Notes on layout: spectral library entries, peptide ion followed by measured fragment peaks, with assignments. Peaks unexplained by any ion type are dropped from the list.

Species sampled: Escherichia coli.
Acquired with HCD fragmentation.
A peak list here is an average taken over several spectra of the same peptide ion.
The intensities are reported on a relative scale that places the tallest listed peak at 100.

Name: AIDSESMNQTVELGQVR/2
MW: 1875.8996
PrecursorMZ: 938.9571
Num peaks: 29
157.134 79 a2
175.119 59 y1
185.129 56 b2
203.067 25 int(DS)
243.113 13 int(NQ)
274.188 18 y2
300.156 36 b3
314.098 18 int(DSE-H2O)
316.149 22 int(IDS)
332.109 12 int(DSE)
369.178 12 b4-H2O
387.188 15 b4
419.141 13 int(DSES)
459.268 100 y4
498.220 18 b5-H2O
572.354 69 y5
585.250 11 b6-H2O
603.262 12 b6
701.399 97 y6
800.465 51 y7
901.512 82 y8
902.504 21 y8 iso1
903.433 12 y16^2+
1029.571 41 y9
1126.585 15 y10-NH3
1143.616 81 y10
1274.651 37 y11
1361.684 74 y12
1490.718 12 y13
Reliability: near certain, 99%